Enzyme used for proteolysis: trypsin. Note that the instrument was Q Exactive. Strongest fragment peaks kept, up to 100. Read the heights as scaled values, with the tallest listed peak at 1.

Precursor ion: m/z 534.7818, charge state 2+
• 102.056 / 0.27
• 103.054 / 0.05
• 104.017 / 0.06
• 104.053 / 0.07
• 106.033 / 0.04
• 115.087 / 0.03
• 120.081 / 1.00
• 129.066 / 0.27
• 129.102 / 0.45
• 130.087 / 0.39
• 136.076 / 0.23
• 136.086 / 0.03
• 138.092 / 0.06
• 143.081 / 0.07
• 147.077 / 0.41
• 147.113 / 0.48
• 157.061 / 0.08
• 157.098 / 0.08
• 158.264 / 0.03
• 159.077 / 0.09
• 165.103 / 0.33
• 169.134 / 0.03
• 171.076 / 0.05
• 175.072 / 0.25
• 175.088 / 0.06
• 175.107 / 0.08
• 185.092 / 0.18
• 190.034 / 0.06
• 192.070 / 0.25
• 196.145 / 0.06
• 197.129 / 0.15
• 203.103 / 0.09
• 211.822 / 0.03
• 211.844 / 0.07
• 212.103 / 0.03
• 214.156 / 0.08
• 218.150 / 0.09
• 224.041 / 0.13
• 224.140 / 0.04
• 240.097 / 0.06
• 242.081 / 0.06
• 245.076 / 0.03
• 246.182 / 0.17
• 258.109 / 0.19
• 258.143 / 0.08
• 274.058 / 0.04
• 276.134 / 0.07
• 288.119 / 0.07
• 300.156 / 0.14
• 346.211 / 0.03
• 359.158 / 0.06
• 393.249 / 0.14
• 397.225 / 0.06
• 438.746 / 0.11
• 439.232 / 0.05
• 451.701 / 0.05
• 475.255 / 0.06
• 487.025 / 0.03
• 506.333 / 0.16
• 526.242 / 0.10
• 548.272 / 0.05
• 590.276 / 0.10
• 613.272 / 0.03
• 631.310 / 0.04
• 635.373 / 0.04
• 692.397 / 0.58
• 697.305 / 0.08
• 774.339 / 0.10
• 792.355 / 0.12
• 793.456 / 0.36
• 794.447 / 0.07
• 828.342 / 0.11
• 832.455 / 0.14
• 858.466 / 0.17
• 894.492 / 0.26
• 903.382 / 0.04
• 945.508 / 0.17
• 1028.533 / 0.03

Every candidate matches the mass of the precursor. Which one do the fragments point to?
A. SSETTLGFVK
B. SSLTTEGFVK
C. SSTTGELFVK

Option C: SSTTGELFVK. Matched b and y ions per candidate: 5 for A, 5 for B and 10 for C.

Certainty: near certain
Explained peaks:
ion	m/z
immonium F	120.081
y6	692.397
y1	147.113
y1-H2O	129.102
a2	147.077
y1-NH3	130.087
y7	793.456
immonium E	102.056
y8	894.492
b2	175.072
b3-H2O	258.109
TT-H2O internal	185.092
y2	246.182
y4	506.333
y3	393.249
GEL internal	300.156
y8-H2O²⁺	438.746
TG internal	159.077
TT internal	203.103
TT-CO internal	175.107
b2-H2O	157.061
TGE internal	288.119
b4-H2O	359.158
y7²⁺	397.225
y8-NH3²⁺	439.232
y5	635.373